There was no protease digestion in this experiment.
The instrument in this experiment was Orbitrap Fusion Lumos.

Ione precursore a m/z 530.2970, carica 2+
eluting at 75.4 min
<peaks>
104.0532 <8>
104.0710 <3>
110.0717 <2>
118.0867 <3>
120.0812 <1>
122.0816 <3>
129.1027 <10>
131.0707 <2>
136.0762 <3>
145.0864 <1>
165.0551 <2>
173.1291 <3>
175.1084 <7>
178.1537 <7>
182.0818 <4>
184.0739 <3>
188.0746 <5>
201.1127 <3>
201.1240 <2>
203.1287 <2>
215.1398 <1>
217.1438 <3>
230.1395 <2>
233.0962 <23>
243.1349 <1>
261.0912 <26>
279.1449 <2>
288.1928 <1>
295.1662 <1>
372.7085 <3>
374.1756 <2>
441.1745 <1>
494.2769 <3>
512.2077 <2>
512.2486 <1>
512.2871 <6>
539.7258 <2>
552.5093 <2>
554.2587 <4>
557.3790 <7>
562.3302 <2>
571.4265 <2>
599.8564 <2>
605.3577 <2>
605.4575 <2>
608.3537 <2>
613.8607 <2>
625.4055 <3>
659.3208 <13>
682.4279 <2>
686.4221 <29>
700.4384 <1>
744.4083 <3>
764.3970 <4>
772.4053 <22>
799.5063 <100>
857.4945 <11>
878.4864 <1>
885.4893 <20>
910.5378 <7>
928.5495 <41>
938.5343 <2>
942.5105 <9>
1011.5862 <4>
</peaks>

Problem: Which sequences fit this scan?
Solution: MEIERILGV 0.99

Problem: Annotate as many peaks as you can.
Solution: 104.0532 [M immonium], 118.0867 [y1], 175.1084 [y2], 215.1398 [internal EI-CO], 233.0962 [a2], 243.1349 [internal EI], 261.0912 [b2], 288.1928 [y3], 374.1756 [b3], 557.3790 [y5], 659.3208 [b5], 686.4221 [y6], 744.4083 [a6], 772.4053 [b6], 799.5063 [y7], 857.4945 [a7], 885.4893 [b7], 910.5378 [y8-H2O], 928.5495 [y8], 942.5105 [b8]

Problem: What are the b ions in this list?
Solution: b2, b3, b5, b6, b7 and b8.